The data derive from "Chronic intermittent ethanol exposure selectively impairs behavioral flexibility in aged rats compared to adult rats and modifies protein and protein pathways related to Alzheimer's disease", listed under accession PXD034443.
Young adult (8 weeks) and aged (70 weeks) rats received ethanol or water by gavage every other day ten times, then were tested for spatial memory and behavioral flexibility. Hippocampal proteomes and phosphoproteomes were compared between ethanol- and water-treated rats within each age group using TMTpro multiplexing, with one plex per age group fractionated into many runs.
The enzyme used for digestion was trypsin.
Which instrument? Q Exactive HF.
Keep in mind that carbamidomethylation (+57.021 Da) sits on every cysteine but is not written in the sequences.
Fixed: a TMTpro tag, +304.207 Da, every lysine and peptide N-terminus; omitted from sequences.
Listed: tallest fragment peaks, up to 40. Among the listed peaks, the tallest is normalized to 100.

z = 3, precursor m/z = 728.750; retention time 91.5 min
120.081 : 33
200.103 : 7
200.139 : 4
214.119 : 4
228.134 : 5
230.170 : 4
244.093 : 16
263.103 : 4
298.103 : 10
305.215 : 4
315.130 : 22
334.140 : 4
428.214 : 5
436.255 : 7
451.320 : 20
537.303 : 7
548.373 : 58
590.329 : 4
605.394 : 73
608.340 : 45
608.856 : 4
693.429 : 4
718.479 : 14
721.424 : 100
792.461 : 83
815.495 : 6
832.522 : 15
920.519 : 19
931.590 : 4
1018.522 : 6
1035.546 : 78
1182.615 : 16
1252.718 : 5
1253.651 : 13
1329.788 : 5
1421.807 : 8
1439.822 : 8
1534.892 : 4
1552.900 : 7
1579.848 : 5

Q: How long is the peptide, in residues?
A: Its length is 15 residues.

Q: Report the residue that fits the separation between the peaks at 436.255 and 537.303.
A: With a residue mass of 101.048, threonine (T) matches the gap of 101.048.

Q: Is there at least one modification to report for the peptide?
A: No, there is none to report.

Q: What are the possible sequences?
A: MTALAQDFAVNLGPK (99%)

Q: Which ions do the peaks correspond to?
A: 120.081 = immonium F, 200.103 = internal AQ, 200.139 = internal NL-28, 214.119 = internal VN, 228.134 = internal NL, 244.093 = internal QD, 263.103 = internal DF, 305.215 = whole tag, 315.130 = internal AQD, 334.140 = internal DFA, 428.214 = internal LAQD, 436.255 = b1, 451.320 = y1, 537.303 = b2, 548.373 = y2, 590.329 = b3-18, 605.394 = y3, 608.340 = b3, 693.429 = a4, 718.479 = y4, 721.424 = b4, 792.461 = b5, 815.495 = y5-17, 832.522 = y5, 920.519 = b6, 931.590 = y6, 1018.522 = b7-17, 1035.546 = b7, 1182.615 = b8, 1253.651 = b9, 1579.848 = b12

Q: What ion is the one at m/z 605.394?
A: For m/z 605.394, the assignment is y3: the last 3 residues (GPK), charge 1+.

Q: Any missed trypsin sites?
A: No missed sites.